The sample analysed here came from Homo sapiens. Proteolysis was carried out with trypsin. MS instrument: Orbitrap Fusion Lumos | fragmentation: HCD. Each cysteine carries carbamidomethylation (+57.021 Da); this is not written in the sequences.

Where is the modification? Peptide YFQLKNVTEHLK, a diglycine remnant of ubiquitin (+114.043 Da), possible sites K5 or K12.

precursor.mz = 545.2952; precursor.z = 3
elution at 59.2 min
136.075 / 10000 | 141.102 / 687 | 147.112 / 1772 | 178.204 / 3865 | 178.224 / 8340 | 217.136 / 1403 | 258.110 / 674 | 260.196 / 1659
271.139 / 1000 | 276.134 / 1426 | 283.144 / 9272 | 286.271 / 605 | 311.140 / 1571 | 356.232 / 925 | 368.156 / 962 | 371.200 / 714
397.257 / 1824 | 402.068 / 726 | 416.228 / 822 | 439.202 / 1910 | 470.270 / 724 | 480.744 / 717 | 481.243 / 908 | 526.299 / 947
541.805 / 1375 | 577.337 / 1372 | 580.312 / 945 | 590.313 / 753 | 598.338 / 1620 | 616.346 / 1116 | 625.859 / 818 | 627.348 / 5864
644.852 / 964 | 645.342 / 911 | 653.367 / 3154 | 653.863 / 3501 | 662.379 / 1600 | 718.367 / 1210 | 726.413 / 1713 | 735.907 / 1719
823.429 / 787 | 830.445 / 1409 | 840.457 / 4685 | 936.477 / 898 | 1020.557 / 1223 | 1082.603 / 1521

The site of modification is K5; the peptide is YFQLK(+114.04)NVTEHLK. y1 at 147.112, y3 at 397.257 and y5 at 627.348 will fit K5 but will not fit K12.

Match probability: 0.99
Peak labels:
147.112	y1
260.196	y2
397.257	y3
526.299	y4
627.348	y5
726.413	y6
840.457	y7
1082.603	y8
541.805	y8 2+
598.338	y9 2+
662.379	y10 2+
735.907	y11 2+
311.140	b2
439.202	b3
823.429	y7-NH3
653.367	y10-H2O 2+
653.863	y10-NH3 2+
283.144	a2
276.134	FQ internal
356.232	LK(+114.04) internal
368.156	TEH internal
470.270	LK(+114.04)N internal
481.243	TEHL internal
136.075	imm Y